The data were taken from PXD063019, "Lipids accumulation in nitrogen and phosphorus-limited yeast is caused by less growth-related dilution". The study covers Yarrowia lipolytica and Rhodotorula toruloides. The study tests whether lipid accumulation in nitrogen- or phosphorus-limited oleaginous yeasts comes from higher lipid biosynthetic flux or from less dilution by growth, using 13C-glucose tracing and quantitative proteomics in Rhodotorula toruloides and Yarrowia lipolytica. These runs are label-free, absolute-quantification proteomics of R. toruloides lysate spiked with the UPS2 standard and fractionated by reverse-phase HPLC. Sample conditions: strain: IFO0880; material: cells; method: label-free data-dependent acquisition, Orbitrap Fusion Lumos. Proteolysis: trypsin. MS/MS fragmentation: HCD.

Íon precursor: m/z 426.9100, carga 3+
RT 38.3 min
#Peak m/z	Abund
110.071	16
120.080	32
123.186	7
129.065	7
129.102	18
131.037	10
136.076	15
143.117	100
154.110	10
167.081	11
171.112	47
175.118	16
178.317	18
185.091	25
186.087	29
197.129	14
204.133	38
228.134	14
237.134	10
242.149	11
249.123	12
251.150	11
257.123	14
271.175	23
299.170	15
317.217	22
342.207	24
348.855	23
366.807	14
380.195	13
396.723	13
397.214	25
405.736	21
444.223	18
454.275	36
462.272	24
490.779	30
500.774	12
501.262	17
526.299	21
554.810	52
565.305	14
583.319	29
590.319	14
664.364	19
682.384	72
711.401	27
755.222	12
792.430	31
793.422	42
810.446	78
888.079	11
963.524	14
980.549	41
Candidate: VAGAGLQVEHLGK
Match confidence: high, 99%
Mods: none; Formula: C56H95N17O17; Theoretical neutral mass: 1277.7092 Da; Precursor error: -0.8 ppm; Share of listed intensity explained: 70%; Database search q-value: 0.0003; Neutral mass: 1277.708 Da; Residues the ladder does not order: G12-K13
Explained peaks: [(110.071, "H immonium"), (129.065, "internal-AG"), (129.102, "y1-H2O"), (143.117, "a2"), (171.112, "b2"), (186.087, "internal-GAG"), (204.133, "y2"), (228.134, "b3"), (242.149, "internal-LQ"), (251.150, "internal-HL"), (257.123, "internal-AGAG"), (271.175, "a4"), (299.170, "b4"), (317.217, "y3"), (396.723, "y7-H2O++"), (397.214, "y7-NH3++"), (454.275, "y4"), (462.272, "y8++"), (490.779, "y9++"), (526.299, "y10++"), (554.810, "y11++"), (565.305, "y5-H2O"), (583.319, "y5"), (590.319, "y12++"), (682.384, "y6"), (792.430, "y7-H2O"), (793.422, "y7-NH3"), (810.446, "y7"), (963.524, "y9-NH3"), (980.549, "y9")]